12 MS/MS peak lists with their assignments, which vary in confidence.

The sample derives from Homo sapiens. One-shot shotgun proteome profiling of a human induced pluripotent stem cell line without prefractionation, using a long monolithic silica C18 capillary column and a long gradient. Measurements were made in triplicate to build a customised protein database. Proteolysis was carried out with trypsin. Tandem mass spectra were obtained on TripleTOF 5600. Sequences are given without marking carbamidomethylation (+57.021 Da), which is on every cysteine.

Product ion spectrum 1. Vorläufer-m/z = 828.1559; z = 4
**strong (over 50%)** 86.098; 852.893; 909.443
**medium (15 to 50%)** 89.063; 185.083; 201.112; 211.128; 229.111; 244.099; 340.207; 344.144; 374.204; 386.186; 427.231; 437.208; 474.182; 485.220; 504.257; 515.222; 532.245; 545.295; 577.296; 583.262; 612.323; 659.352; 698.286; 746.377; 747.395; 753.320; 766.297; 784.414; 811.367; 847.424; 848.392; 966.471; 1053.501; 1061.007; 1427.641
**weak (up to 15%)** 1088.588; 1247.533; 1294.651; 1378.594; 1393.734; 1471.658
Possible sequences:
1) DISMNHLPGLLTSLLGLRPECEQSALEGMK | tentative, 60%
Peak labels: 86.098 = Imm-L/I; 577.296 = y5; 698.286 = b6; 811.367 = b7; 852.893 = y15++; 909.443 = y16++; 1378.594 = y12

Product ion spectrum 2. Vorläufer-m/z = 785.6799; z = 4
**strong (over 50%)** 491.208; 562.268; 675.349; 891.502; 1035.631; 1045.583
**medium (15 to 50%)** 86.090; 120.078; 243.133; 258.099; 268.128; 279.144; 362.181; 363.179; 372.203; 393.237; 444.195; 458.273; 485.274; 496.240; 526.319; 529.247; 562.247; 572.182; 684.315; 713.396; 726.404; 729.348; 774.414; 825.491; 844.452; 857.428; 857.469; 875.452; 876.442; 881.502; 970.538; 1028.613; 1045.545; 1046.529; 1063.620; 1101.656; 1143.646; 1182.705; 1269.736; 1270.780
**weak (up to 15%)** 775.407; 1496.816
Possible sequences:
1) (pyro)-QLHEAIVTLGLAEPSTNISFPLVTVHLEK | fairly confident, 90%
Calculated mass: 3138.6965 Da
From protein: Leucine-rich PPR motif-containing protein, mitochondrial (LRPPRC, P42704)
Peak labels: 120.078 = Imm-F; 362.181 = b3; 562.268 = b5; 675.349 = b6; 726.404 = y6; 774.414 = b7; 825.491 = y7; 857.469 = b8-H2O; 875.452 = b8; 891.502 = y16++; 970.538 = b9-H2O; 1035.631 = y9; 1045.583 = b10; 1182.705 = y10; 1269.736 = y11

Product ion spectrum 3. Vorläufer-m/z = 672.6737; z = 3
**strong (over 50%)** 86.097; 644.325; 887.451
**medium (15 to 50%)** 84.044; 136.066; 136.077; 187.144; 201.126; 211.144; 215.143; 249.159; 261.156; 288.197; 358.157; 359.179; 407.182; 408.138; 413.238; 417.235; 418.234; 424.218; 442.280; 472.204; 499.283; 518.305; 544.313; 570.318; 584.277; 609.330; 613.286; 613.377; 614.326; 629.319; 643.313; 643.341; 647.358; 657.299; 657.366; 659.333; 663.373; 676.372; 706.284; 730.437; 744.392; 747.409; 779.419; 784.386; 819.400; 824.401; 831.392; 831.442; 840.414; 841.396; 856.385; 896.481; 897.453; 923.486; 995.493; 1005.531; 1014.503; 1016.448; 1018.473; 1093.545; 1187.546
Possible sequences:
1) TLFGVLYEVYSSSAGPAVR | fairly confident, 90%
Calculated mass: 2015.0364 Da
From protein: E3 ubiquitin-protein ligase TRIP12 (TRIP12, Q14669)
Peak labels: 84.044 = Imm-E-H2O; 86.097 = Imm-L/I; 136.077 = Imm-Y; 187.144 = a2; 215.143 = b2; 442.280 = y4; 518.305 = b5; 613.377 = b6-H2O; 657.366 = y7; 744.392 = y8; 819.400 = y16-NH3++; 831.442 = y9; 923.486 = b8; 1093.545 = y11

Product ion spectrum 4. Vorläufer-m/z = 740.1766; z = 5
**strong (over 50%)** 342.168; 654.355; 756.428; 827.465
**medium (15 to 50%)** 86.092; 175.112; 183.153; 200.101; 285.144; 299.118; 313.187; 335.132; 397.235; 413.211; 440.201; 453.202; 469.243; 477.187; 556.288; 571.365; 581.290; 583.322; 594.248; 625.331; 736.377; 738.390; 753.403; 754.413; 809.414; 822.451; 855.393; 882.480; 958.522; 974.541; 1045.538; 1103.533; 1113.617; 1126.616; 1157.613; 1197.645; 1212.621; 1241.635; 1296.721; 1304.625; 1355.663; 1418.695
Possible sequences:
1) AQAALQAVNSVQSGNLALAASAAAVDAGMAM(ox)AGQSPVLR | tentative, 40%
2) AQAALQAVNSVQSGNLALAASAAAVDAGM(ox)AMAGQSPVLR | doubtful, 20%
Peak labels for the leading candidate: 200.101 = b2; 313.187 = internal ALQ; 342.168 = b4; 413.211 = internal QAVN; 571.365 = y5; 583.322 = b6; 654.355 = b7; 756.428 = y7; 827.465 = y8; 1045.538 = y10; 1304.625 = y13; 1355.663 = y14-CH4SO

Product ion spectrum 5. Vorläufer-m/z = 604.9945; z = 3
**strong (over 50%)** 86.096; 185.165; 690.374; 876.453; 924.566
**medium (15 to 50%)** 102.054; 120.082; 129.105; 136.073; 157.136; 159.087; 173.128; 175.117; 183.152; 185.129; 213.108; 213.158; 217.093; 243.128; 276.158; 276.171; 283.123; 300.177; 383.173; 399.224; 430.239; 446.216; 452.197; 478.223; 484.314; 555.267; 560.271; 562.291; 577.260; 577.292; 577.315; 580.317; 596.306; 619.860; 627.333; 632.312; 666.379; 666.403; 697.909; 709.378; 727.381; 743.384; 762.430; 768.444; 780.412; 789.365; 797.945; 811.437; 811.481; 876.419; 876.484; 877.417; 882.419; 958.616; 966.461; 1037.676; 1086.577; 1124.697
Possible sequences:
1) IVEGISQPIWLVSDTR | confident, 99%
Calculated mass: 1811.9781 Da
From protein: Phosphomevalonate kinase (PMVK, Q15126)
Peak labels: 86.096 = Imm-L/I; 102.054 = Imm-E; 175.117 = y1; 185.165 = a2; 213.158 = b2; 276.171 = y2; 399.224 = b4; 478.223 = y4; 560.271 = y5-NH3; 577.292 = y5; 690.374 = y6; 709.378 = b7-H2O; 727.381 = y13-H2O++; 876.453 = y7; 1086.577 = y9

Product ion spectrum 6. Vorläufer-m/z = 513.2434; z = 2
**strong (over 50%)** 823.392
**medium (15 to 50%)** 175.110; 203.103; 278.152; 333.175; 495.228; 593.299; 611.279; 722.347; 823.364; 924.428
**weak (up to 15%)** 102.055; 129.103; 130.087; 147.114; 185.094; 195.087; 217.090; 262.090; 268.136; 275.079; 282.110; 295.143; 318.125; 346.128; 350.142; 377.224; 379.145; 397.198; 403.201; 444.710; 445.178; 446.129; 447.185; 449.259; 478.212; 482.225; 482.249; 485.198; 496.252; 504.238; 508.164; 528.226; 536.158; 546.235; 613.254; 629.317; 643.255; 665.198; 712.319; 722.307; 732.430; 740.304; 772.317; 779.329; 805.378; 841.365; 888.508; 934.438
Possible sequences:
1) TTTESEVMK | confident, 99%
Calculated mass: 1024.4747 Da
From protein: C-1-tetrahydrofolate synthase, cytoplasmic (MTHFD1, P11586)
Peak labels: 102.055 = Imm-E; 129.103 = y1-H2O; 130.087 = y1-NH3; 147.114 = y1; 175.110 = a2; 185.094 = b2-H2O; 203.103 = b2; 278.152 = y2; 346.128 = internal ESE; 377.224 = y3; 504.238 = precursor-H2O++; 593.299 = y5; 722.347 = y6; 805.378 = y7-H2O; 823.392 = y7; 924.428 = y8

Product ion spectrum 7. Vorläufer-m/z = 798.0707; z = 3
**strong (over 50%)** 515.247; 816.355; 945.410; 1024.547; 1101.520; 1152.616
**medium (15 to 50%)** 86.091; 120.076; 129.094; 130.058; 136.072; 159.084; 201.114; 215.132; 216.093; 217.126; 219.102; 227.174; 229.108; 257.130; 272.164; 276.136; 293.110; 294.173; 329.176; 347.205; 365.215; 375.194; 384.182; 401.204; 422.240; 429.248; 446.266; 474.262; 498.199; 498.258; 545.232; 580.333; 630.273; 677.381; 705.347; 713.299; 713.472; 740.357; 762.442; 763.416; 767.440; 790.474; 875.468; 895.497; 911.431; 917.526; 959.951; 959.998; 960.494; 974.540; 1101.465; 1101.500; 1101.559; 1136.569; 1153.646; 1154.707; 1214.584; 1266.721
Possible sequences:
1) FAGVVPPVAGPWLGVEWDNPER | fairly confident, 90%
Calculated mass: 2391.2012 Da
From protein: Tubulin-specific chaperone E (TBCE, Q15813)
Peak labels: 201.114 = y3++; 276.136 = b3; 365.215 = internal PPVA; 384.182 = y3-NH3; 422.240 = internal PPVAG; 474.262 = b5; 630.273 = y5; 740.357 = y12-H2O++; 767.440 = b8; 816.355 = y6; 895.497 = b10; 945.410 = y7; 974.540 = b11-H2O; 1101.500 = y9; 1214.584 = y10

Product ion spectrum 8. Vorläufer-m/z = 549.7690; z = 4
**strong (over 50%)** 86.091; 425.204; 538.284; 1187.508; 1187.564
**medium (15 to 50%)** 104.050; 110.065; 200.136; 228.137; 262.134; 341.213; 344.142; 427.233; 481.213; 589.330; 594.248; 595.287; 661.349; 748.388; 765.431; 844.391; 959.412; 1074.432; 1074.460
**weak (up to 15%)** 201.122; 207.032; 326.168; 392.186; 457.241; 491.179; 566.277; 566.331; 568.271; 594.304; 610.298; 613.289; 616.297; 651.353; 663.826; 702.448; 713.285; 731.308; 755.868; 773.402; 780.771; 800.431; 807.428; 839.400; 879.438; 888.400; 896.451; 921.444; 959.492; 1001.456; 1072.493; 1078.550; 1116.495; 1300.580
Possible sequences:
1) LDDIHPFYADLMNILYDK | fairly confident, 90%
Calculated mass: 2195.0609 Da
From protein: GTP-binding protein 4 (GTPBP4, Q9BZE4)
Peak labels: 104.050 = Imm-M; 201.122 = a2; 262.134 = y2; 344.142 = b3; 425.204 = y3; 538.284 = y4; 594.248 = internal PFYAD; 748.388 = y6-NH3; 879.438 = y7-NH3; 896.451 = y7; 1001.456 = b8; 1072.493 = b9; 1187.508 = b10

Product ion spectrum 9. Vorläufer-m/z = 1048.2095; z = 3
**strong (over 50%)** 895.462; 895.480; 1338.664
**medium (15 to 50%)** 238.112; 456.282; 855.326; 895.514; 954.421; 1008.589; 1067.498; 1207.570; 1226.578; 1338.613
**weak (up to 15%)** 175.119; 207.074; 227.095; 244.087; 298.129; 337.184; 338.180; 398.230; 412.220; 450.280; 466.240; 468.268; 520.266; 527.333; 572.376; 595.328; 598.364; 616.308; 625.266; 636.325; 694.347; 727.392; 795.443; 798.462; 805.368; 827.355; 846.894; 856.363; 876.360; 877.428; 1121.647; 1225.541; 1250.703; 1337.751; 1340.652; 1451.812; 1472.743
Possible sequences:
1) DSSLEADHVISAIPASVLSELLPAEAAPLAR | fairly confident, 90%
Calculated mass: 3141.6558 Da
From protein: Protoporphyrinogen oxidase (PPOX, P50336)
Peak labels: 175.119 = y1; 527.333 = y5; 598.364 = y6; 798.462 = y8; 895.514 = y9; 954.421 = b9; 1008.589 = y10; 1067.498 = b10; 1121.647 = y11; 1207.570 = b12-H2O; 1250.703 = y12; 1337.751 = y13; 1338.664 = b13

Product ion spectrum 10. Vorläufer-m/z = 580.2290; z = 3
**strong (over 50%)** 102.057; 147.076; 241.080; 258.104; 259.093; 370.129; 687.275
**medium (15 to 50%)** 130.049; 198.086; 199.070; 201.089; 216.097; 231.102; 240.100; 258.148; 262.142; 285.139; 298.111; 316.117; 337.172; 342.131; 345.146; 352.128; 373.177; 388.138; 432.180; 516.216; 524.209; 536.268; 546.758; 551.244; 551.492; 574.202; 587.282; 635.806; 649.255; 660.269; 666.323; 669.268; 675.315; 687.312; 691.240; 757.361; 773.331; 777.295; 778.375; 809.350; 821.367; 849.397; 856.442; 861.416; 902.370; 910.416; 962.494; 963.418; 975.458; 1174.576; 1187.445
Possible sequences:
1) EEEEGISQESSEEEQ | fairly confident, 90%
Calculated mass: 1737.6701 Da
From protein: High mobility group protein HMG-I/HMG-Y (HMGA1, P17096)
Peak labels: 130.049 = y1-NH3; 147.076 = y1; 241.080 = b2-H2O; 258.104 = y2-H2O; 259.093 = b2; 370.129 = b3-H2O; 388.138 = b3; 574.202 = b5; 669.268 = b6-H2O; 687.275 = b6; 691.240 = y6-NH3; 902.370 = b8

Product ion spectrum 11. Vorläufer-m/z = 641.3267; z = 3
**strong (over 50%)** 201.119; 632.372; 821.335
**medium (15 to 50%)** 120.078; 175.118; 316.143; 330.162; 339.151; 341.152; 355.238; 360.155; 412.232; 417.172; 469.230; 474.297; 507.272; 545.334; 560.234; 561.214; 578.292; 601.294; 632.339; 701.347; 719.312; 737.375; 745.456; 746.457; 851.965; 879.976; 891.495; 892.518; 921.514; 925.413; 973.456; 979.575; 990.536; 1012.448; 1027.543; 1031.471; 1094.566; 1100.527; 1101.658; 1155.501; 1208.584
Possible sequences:
1) DLMGLAINDSFLSASLVR | confident, 99%
Calculated mass: 1920.9979 Da
From protein: NACHT, LRR and PYD domains-containing protein 2 (NLRP2, Q9NX02)
Peak labels: 120.078 = Imm-F; 175.118 = y1; 201.119 = a2; 360.155 = b3; 417.172 = b4; 474.297 = y4; 545.334 = y5; 601.294 = b6; 632.372 = y6; 745.456 = y7; 892.518 = y8; 979.575 = y9; 1012.448 = b10-H2O; 1094.566 = y10

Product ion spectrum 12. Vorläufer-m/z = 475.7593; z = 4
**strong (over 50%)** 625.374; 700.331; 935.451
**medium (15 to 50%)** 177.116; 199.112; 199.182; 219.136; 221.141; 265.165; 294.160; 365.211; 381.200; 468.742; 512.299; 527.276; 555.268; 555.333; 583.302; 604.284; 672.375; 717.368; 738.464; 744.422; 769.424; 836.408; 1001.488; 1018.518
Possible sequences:
1) GPFLVSAPLSTIINWER | fairly confident, 90%
Calculated mass: 1899.0254 Da
Peak labels: 604.284 = y4; 672.375 = b7; 717.368 = y5; 769.424 = b8